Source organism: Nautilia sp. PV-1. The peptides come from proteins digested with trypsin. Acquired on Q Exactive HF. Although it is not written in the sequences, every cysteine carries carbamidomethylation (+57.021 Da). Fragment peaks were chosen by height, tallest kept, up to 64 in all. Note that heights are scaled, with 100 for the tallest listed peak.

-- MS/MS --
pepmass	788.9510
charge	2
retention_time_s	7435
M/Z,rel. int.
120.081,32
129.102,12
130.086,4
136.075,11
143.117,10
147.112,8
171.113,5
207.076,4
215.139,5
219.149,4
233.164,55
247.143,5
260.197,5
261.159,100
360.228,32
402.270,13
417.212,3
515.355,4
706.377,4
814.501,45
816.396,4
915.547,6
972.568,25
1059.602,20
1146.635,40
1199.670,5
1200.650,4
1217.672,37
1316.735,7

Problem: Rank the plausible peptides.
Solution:
* IFVASSGTPTTIAALK [high]

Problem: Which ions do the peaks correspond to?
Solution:
147.112 y1
260.197 y2
402.270 y4
515.355 y5
814.501 y8
915.547 y9
972.568 y10
1059.602 y11
1146.635 y12
1217.672 y13
1316.735 y14
261.159 b2
360.228 b3
129.102 y1-H2O
130.086 y1-NH3
1199.670 y13-H2O
1200.650 y13-NH3
233.164 a2
143.117 int VA-CO
171.113 int VA
215.139 int TI
219.149 int FV-CO
247.143 int FV
120.081 Imm-F

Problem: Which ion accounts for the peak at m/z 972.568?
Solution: Peak at m/z 972.568, assigned y10: the last 10 residues (GTPTTIAALK), charge 1+.

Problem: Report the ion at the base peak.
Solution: The peak at m/z 261.159 is the ion b2, which here means the first 2 residues (IF), charge 1+.